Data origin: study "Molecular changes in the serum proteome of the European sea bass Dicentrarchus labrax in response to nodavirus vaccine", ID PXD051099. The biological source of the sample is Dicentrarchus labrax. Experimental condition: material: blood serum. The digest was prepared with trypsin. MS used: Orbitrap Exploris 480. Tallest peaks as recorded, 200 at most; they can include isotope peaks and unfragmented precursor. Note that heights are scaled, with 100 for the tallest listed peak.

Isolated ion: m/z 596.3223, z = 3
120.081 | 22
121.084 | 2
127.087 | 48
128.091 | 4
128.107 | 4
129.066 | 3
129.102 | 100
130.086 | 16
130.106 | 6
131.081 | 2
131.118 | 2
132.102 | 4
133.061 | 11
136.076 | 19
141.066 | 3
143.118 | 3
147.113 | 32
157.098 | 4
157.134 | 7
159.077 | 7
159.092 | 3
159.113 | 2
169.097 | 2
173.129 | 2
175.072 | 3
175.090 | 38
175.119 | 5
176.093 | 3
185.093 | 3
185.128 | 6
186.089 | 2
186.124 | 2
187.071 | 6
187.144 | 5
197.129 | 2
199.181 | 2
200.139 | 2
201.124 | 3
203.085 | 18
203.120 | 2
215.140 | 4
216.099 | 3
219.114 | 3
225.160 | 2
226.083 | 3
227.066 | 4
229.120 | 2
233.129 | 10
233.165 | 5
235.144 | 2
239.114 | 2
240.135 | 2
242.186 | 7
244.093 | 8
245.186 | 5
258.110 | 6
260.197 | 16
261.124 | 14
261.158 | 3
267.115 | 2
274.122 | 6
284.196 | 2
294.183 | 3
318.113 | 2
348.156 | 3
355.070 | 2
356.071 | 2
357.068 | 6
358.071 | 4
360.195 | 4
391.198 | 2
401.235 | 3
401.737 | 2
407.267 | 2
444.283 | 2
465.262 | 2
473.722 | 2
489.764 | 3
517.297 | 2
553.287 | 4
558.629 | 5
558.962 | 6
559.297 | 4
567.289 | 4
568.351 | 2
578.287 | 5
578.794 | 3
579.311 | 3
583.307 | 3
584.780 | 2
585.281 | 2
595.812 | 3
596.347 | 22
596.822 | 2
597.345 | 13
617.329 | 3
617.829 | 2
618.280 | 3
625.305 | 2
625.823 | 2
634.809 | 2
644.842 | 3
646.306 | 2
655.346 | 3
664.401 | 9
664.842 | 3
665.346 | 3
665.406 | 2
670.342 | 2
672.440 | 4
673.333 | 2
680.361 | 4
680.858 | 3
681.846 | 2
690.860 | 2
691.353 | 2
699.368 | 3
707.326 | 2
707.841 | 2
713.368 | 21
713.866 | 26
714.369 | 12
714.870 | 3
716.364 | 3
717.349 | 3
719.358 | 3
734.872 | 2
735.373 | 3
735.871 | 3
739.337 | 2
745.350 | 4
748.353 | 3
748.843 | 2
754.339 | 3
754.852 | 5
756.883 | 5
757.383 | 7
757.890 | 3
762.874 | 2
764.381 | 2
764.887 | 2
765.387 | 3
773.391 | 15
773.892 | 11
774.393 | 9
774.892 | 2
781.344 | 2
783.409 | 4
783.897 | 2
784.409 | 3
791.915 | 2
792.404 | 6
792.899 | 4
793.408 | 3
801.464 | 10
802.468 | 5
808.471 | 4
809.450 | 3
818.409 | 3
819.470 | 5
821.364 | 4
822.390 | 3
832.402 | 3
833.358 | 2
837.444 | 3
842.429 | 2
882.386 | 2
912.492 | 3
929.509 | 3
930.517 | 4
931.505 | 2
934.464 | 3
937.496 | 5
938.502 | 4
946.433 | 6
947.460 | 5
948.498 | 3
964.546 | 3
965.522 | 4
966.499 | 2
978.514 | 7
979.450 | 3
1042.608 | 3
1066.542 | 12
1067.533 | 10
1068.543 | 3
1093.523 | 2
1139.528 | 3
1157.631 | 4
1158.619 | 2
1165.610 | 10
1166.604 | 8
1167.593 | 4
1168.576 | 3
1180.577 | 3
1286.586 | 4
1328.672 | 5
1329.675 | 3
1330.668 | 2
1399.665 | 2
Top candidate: LKGEAMDLQHGSLFLK
Match confidence: 0.99
Formula: C80H131N21O23S | Theoretical neutral mass: 1785.9447 Da | Mass error: +0.2 ppm | Matched intensity: 32% | Bond coverage: 13 of 15 | Source protein: L-lactate dehydrogenase (ldha, A0A8C4EFY2) | Position in protein: 66-81 | Species: Dicentrarchus labrax | Neutral mass: 1785.945 Da
Peak assignments:
120.08,immonium F
121.08,immonium F M+1
129.10,y_1-H2O
130.09,y_1-NH3
130.11,y_1-H2O M+1
147.11,y_1
225.16,b_2-NH3
242.19,b_2
258.11,int GEA
260.20,y_2
318.11,int AMD
401.24,y_7^2
401.74,y_7^2 M+1
407.27,y_3
465.26,y_8^2
553.29,b_10-H2O^2
558.63,y_15^3
558.96,y_15^3 M+1
559.30,y_15^3 M+2
579.31,y_10^2
625.31,b_12-H2O^2
644.84,y_11^2
664.40,y_6
665.41,y_6 M+1
680.36,y_12^2
680.86,y_12^2 M+1
681.85,b_13-H2O^2
690.86,b_13^2
745.35,b_7
764.38,b_14^2
764.89,b_14^2 M+1
765.39,b_14^2 M+2
773.39,y_14^2
773.89,y_14^2 M+1
774.39,y_14^2 M+2
774.89,y_14^2 M+3
801.46,y_7
802.47,y_7 M+1
837.44,y_15^2
912.49,y_8-NH3
929.51,y_8
1042.61,y_9
1157.63,y_10
1180.58,b_11
Probable second peptide in the scan: AMASPYVEEYKEQLK, 3+, precursor 595.96. Ions: b_2 203.09, b_3 274.12, y_4 517.30, y_7 937.50, y_8 1066.54, y_9 1165.61, y_10 1328.67